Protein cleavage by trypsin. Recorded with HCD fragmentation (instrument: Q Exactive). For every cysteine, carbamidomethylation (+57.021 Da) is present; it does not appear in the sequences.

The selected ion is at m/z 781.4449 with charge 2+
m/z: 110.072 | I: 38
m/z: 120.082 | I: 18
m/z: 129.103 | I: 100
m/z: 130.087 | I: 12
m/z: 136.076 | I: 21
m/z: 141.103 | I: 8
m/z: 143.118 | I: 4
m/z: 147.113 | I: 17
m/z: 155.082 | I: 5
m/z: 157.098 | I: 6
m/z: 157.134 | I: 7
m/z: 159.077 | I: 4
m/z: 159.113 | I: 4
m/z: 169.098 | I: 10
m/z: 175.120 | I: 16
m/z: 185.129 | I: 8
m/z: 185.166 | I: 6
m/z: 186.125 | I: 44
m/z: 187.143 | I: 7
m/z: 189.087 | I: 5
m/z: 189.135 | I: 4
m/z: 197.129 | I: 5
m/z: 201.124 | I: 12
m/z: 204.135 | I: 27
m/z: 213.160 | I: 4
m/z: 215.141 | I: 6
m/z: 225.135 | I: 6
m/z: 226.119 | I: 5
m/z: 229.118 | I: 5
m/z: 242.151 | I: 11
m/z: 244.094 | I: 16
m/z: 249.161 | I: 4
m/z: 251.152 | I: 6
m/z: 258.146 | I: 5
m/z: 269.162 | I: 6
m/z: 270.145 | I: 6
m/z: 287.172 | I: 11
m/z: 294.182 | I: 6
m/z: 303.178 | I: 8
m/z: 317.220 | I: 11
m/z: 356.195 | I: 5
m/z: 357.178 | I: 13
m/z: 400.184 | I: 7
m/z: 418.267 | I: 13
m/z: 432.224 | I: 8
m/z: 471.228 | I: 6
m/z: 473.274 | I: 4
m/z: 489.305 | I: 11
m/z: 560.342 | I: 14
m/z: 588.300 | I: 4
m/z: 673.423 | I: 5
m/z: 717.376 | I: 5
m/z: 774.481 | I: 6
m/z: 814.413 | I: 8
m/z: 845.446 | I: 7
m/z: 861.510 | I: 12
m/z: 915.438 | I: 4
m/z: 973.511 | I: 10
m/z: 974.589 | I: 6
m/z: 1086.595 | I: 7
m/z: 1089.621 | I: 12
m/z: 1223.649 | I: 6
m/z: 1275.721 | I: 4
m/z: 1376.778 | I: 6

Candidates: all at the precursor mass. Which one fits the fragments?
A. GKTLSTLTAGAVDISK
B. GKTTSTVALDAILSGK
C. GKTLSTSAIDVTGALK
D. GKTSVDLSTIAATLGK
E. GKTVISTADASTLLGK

Choice D, GKTSVDLSTIAATLGK. How many b and y ions does each candidate match? 5 for A, 6 for B, 6 for C, 17 for D and 7 for E.

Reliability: 99%
Interpreted peaks:
y(1)-H2O	129.103
b(2)	186.125
y(2)	204.135
y(1)	147.113
y(6)	560.342
b(4)-NH3	357.178
y(4)	418.267
y(1)-NH3	130.087
y(9)	861.510
y(11)	1089.621
y(5)	489.305
y(3)	317.220
b(3)	287.172
b(2)-NH3	169.098
y(10)	974.589
b(3)-NH3	270.145
b(3)-H2O	269.162
y(8)	774.481
y(14)	1376.778
b(4)-H2O	356.195
y(7)	673.423
b(6)	588.300
y(13)	1275.721
b(5)	473.274